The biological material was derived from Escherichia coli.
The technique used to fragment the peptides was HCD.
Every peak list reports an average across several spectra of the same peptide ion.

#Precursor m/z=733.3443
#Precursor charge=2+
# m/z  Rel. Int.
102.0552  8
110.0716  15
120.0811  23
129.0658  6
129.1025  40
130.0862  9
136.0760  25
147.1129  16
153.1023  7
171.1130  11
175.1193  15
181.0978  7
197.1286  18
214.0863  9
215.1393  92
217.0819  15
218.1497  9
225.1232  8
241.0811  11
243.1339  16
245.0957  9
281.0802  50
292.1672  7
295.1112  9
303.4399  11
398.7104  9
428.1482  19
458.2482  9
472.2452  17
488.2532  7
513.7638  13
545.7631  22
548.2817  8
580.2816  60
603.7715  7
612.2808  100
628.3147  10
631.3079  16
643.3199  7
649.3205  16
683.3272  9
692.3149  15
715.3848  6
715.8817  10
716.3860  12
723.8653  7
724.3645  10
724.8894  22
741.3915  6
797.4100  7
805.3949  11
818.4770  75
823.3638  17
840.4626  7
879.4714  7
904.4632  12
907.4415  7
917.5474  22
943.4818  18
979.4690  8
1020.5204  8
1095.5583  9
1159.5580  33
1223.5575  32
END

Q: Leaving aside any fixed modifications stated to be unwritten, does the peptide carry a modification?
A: Yes. Reportable: oxidation on M4 and oxidation on M11.

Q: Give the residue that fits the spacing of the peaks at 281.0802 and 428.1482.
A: The gap amounts to 147.0680; the matching residue is phenylalanine (F) at residue mass 147.0684.

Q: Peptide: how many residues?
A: It has 12 residues.

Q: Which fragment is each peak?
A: 612.28 -> y10^2+, 215.14 -> a2, 580.28 -> y10-64^2+, 281.08 -> y2, 1159.56 -> y10-64, 1223.56 -> y10, 120.08 -> imm(F), 428.15 -> y3, 823.36 -> y7, 243.13 -> b2, 217.08 -> y2-64, 683.33 -> internal-PM[Oxidation]RPGQ, 225.12 -> b2-18, 979.47 -> y8, 1020.52 -> b9-18, 102.06 -> a1, 603.77 -> y10-17^2+, 907.44 -> b8-18, 643.32 -> b5

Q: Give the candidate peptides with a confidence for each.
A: EIPM[Oxidation]RPGQLFM[Oxidation]D
ID confidence: very high
Runners-up: none found

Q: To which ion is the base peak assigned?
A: Assignment for m/z 612.2808: y10^2+, i.e. the last 10 residues (PMRPGQLFMD), charge 2+.

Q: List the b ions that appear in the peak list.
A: b2 and b5.

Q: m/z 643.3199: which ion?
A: That peak, m/z 643.3199, is b5: the first 5 residues (EIPMR), charge 1+.

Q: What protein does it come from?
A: Glutamate decarboxylase alpha (gadA, P69908), residues 179 to 190 (other genes whose proteins hold it: 1).